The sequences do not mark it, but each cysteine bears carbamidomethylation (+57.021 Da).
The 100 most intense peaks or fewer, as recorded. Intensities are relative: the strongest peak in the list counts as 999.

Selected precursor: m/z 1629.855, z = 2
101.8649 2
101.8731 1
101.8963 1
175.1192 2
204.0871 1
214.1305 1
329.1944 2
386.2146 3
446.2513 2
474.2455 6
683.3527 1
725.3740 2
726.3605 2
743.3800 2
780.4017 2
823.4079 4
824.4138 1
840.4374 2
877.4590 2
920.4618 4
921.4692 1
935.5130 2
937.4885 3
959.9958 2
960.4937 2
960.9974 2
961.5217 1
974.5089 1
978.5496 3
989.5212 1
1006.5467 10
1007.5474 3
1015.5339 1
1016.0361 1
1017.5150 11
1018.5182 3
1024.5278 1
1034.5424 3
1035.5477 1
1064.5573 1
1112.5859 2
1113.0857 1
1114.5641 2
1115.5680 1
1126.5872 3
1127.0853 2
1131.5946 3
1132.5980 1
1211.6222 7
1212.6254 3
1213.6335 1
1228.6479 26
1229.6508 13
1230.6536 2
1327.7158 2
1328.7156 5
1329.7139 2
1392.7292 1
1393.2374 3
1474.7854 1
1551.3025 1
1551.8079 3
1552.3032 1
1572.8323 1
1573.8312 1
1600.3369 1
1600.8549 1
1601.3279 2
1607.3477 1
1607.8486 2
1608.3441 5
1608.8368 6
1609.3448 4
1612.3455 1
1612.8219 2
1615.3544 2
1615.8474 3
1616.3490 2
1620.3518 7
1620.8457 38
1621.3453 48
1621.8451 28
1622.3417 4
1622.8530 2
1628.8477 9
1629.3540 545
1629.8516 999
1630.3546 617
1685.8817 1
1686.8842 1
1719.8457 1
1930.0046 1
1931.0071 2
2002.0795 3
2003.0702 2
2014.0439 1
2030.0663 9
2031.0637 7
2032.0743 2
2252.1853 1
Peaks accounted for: y1+ at 175.1192, y3+ at 329.1944, y4+ at 386.2146, y7+ at 743.3800, y8+ at 840.4374, y9+ at 937.4885, y10+ at 1034.5424, y11+ at 1131.5946, y12+ at 1228.6479, y13+ at 1327.7158, y14+ at 1474.7854, y17+ at 1685.8817, y19+ at 1930.0046, y22+ at 2252.1853, y22++ at 1126.5872, y28++ at 1392.7292, y31++ at 1551.3025, b2+ at 214.1305, b4+ at 474.2455, b7+ at 725.3740, b9+ at 935.5130, b10+ at 1006.5467, b13+ at 1328.7156, b15+ at 1572.8323, b20+ at 2030.0663, b20++ at 1015.5339, b22++ at 1112.5859, y7-NH3+ at 726.3605, y8-NH3+ at 823.4079, y9-NH3+ at 920.4618, y10-NH3+ at 1017.5150, y11-NH3+ at 1114.5641, y12-NH3+ at 1211.6222, b10-NH3+ at 989.5212, b16-NH3+ at 1612.8219, a4+ at 446.2513, a10+ at 978.5496, a20+ at 2002.0795, precursor-H2O++ at 1620.3518, precursor-NH3++ at 1620.8457, precursor++ at 1629.3540, y8-NH3+ isotope at 824.4138, y9-NH3+ isotope at 921.4692, b10+ isotope at 1007.5474, b20++ isotope at 1016.0361, y10-NH3+ isotope at 1018.5182, y10+ isotope at 1035.5477, b22++ isotope at 1113.0857, y11-NH3+ isotope at 1115.5680, y22++ isotope at 1127.0853, y11+ isotope at 1132.5980, y12-NH3+ isotope at 1212.6254, y12-NH3+ 2nd isotope at 1213.6335, y12+ isotope at 1229.6508, y12+ 2nd isotope at 1230.6536, b13+ isotope at 1329.7139, y28++ isotope at 1393.2374, y31++ isotope at 1551.8079, y31++ 2nd isotope at 1552.3032, b15+ isotope at 1573.8312, precursor-NH3++ isotope at 1621.3453, precursor-NH3++ 2nd isotope at 1621.8451, precursor-NH3++ 3rd isotope at 1622.3417, precursor++ isotope at 1629.8516, precursor++ 2nd isotope at 1630.3546, y17+ isotope at 1686.8842, y19+ isotope at 1931.0071, a20+ isotope at 2003.0702, b20+ isotope at 2031.0637, b20+ 2nd isotope at 2032.0743
Assignment: RGPYPPGPLAPPQPFGPGFVPPPPPPPYGPGR picked at isotope +1
How sure: 90%
Modified residues: none; Elemental formula: C159H225N39O36; Taxon: Homo sapiens; Stretches of unproven order: P3-Y4, P5-G7, P8-L9, P11-Q13, P14-F15, G16-G18, P26-Y28, P30-G31

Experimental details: The sample derives from Homo sapiens. Experimental condition: material: stimulated saliva; extract: LysC and trypsin digest; method: nano-LC C18 reversed phase, Q Exactive HF, top12 DDA HCD. The method of fragmentation was HCD.